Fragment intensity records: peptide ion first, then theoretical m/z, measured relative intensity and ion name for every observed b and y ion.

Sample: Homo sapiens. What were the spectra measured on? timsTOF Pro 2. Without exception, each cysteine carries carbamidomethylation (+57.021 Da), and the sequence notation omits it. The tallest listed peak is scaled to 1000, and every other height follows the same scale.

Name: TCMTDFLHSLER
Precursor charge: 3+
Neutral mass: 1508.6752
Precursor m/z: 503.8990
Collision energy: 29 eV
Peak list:
| 559.2855 | 1000 | [y9²⁺]
| 641.3365 | 826 | [y5]
| 624.8057 | 793 | [y10²⁺]
| 704.8210 | 662 | [y11²⁺]
| 504.2776 | 576 | [y4]
| 754.4206 | 383 | [y6]
| 1016.5160 | 341 | [y8]
| 377.7140 | 308 | [y6²⁺]
| 262.0856 | 283 | [b2]
| 321.1719 | 283 | [y5²⁺]
| 451.2481 | 245 | [y7²⁺]
| 393.1261 | 200 | [b3]
| 901.4890 | 179 | [y7]
| 508.7616 | 176 | [y8²⁺]
| 756.2691 | 162 | [b6]
| 304.1616 | 159 | [y2]
| 1117.5636 | 126 | [y9]
| 417.2456 | 89 | [y3]
//

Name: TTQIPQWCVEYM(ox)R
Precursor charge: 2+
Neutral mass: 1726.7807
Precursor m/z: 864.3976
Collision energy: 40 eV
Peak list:
| 331.1612 | 1000 | [b3]
| 444.2453 | 703 | [b4]
| 322.1544 | 394 | [y2]
| 485.2177 | 382 | [y3]
| 669.3566 | 379 | [b6]
| 873.3593 | 379 | [y6]
| 541.2980 | 359 | [b5]
| 614.2603 | 341 | [y4]
| 1284.5500 | 323 | [y9]
| 1397.6340 | 194 | [y10]
| 855.4359 | 168 | [b7]
| 1059.4386 | 168 | [y7]
//

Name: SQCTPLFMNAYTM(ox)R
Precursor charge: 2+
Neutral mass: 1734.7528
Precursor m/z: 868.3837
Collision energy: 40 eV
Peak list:
| 477.1762 | 1000 | [b4]
| 1259.5912 | 932 | [y10]
| 423.2020 | 827 | [y3]
| 657.3025 | 790 | [y5]
| 376.1285 | 624 | [b3]
| 771.3454 | 444 | [y6]
| 1162.5383 | 364 | [y9]
| 1360.6388 | 284 | [y11]
| 322.1544 | 222 | [y2]
//

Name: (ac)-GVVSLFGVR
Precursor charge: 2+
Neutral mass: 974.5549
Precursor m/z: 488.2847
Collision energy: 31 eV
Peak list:
| 591.3613 | 1000 | [y5]
| 478.2773 | 933 | [y4]
| 331.2088 | 534 | [y3]
| 702.3821 | 313 | [b7]
| 385.2082 | 153 | [b4]
//

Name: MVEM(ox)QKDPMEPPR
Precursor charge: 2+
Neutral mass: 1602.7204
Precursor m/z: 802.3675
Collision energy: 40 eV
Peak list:
| 369.2245 | 1000 | [y3]
| 726.3604 | 670 | [y6]
| 763.3477 | 635 | [b6]
| 969.4822 | 610 | [y8]
| 507.1942 | 590 | [b4]
| 1097.5408 | 425 | [y9]
| 878.3746 | 225 | [b7]
//

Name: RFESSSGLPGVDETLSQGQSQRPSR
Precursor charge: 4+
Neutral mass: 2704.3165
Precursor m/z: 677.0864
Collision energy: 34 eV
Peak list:
| 737.3738 | 1000 | [y13²⁺]
| 565.7867 | 907 | [y10²⁺]
| 872.9323 | 897 | [y16²⁺]
| 921.4587 | 751 | [y17²⁺]
| 559.2855 | 683 | [b11²⁺]
| 751.3369 | 620 | [b7]
| 794.8873 | 551 | [y14²⁺]
| 1018.4952 | 395 | [b10]
| 864.4210 | 390 | [b8]
| 520.2514 | 312 | [b4]
| 672.8525 | 117 | [y12²⁺]
//

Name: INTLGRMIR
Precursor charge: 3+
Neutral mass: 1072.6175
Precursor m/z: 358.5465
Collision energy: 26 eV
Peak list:
| 480.7740 | 1000 | [y8²⁺]
| 210.1254 | 984 | [y3²⁺]
| 328.1979 | 909 | [b6²⁺]
| 575.3446 | 833 | [y4]
| 288.1759 | 796 | [y4²⁺]
| 288.2030 | 677 | [y2]
| 745.4501 | 527 | [y6]
| 632.3661 | 457 | [y5]
//